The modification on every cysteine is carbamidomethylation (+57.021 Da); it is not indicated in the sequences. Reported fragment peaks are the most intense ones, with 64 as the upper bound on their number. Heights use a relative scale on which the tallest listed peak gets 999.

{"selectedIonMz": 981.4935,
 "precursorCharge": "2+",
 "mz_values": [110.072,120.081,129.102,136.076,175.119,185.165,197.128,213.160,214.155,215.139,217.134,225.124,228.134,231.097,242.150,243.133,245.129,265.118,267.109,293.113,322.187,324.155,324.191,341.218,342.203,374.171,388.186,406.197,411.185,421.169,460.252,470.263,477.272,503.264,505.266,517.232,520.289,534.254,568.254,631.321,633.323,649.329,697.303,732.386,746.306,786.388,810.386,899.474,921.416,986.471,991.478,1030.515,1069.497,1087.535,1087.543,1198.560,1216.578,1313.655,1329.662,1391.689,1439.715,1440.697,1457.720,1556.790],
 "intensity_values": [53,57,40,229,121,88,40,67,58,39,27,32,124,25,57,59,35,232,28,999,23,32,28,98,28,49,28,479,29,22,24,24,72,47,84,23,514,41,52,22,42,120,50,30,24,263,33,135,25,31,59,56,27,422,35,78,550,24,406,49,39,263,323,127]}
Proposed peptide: YELVQIEGMIHEPTFR
Est. probability: 99%
Mods: none | Monoisotopic mass: 1960.9717 Da | Bond coverage: 13 of 15 | Observed mass: 1960.972 Da | Order not shown by the fragments: Y1-E2, P13-T14
Fragment annotation: 110.072 is Imm-H, 120.081 is Imm-F, 136.076 is Imm-Y, 175.119 is y1, 185.165 is int(LV-28), 213.160 is int(LV), 214.155 is int(QI-28), 215.139 is int(EL-28), 225.124 is int(EL-18), 228.134 is int(VQ), 242.150 is int(QI), 243.133 is int(EL), 265.118 is a2, 267.109 is int(HE), 293.113 is b2, 322.187 is y2, 324.191 is int(ELV-18), 341.218 is int(LVQ), 342.203 is int(ELV), 388.186 is b3-18, 406.197 is b3, 470.263 is int(ELVQ), 477.272 is a4, 503.264 is y4-17, 505.266 is b4, 520.289 is y4, 631.321 is y5-18, 633.323 is b5, 649.329 is y5, 786.388 is y6, 899.474 is y7, 1030.515 is y8, 1087.535 is y9, 1198.560 is y10-18, 1216.578 is y10, 1313.655 is b11, 1329.662 is y11, 1439.715 is y12-18, 1440.697 is y12-17, 1457.720 is y12, 1556.790 is y13

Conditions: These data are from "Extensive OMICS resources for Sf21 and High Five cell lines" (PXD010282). Organisms in this study: Spodoptera frugiperda and Trichoplusia ni. The peptides come from proteins digested with trypsin. Where isotope peaks gave a fragment's charge, it was converted to its singly charged m/z.